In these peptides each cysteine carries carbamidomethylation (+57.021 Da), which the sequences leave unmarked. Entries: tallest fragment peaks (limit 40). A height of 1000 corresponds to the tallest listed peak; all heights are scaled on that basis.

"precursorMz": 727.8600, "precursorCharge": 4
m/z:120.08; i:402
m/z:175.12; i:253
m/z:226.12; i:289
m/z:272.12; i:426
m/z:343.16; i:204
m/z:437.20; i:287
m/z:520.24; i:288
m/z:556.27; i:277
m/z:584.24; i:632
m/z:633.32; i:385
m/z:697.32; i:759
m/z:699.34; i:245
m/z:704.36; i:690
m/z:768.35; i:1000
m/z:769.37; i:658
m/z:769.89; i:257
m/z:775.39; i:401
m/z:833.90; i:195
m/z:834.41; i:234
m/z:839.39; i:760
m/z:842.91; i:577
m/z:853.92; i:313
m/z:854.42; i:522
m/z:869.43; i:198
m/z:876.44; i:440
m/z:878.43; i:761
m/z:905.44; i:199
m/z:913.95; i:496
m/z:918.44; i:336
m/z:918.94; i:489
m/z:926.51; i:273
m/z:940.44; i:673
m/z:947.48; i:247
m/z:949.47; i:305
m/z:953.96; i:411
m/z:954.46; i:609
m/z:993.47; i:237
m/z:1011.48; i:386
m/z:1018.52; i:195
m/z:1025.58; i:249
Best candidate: VVHKSFVEVNEEGTEAAAATAAIM(+15.99)MMR
Reliability: favoured, 70%
Lower-ranked matches: VVHKSFVEVNEEGTEAAAATAAIMMM(+15.99)R [outside chance, 15%]; VVHKSFVEVNEEGTEAAAATAAIMM(+15.99)MR [outside chance, 15%]
The peaks do not settle the modification site.
Protein: Serpin B6 (SERPINB6, P35237); Position in protein: 315-341
Annotation, assuming the first:
m/z:120.08; i:402; ann:immonium F
m/z:175.12; i:253; ann:y1
m/z:226.12; i:289; ann:?
m/z:272.12; i:426; ann:internal-EAA
m/z:343.16; i:204; ann:internal-EVN
m/z:437.20; i:287; ann:y3
m/z:520.24; i:288; ann:y4-CH4SO
m/z:556.27; i:277; ann:?
m/z:584.24; i:632; ann:y4
m/z:633.32; i:385; ann:y5-CH4SO
m/z:697.32; i:759; ann:y5
m/z:699.34; i:245; ann:?
m/z:704.36; i:690; ann:y6-CH4SO
m/z:768.35; i:1000; ann:?
m/z:769.37; i:658; ann:?
m/z:769.89; i:257; ann:?
m/z:775.39; i:401; ann:y7-CH4SO
m/z:833.90; i:195; ann:b15-H2O^2+
m/z:834.41; i:234; ann:b15-H2O^2+ 13C
m/z:839.39; i:760; ann:y7
m/z:842.91; i:577; ann:b15^2+
m/z:853.92; i:313; ann:?
m/z:854.42; i:522; ann:?
m/z:869.43; i:198; ann:b16-H2O^2+
m/z:876.44; i:440; ann:y8-CH4SO
m/z:878.43; i:761; ann:b16^2+
m/z:905.44; i:199; ann:b17-NH3^2+
m/z:913.95; i:496; ann:b17^2+
m/z:918.44; i:336; ann:?
m/z:918.94; i:489; ann:?
m/z:926.51; i:273; ann:b8
m/z:940.44; i:673; ann:y8
m/z:947.48; i:247; ann:y9-CH4SO
m/z:949.47; i:305; ann:b18^2+
m/z:953.96; i:411; ann:?
m/z:954.46; i:609; ann:?
m/z:993.47; i:237; ann:y9-H2O
m/z:1011.48; i:386; ann:y9
m/z:1018.52; i:195; ann:y10-CH4SO
m/z:1025.58; i:249; ann:b9

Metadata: The sample comes from Homo sapiens. Proteolysis: trypsin. Fragmentation: HCD.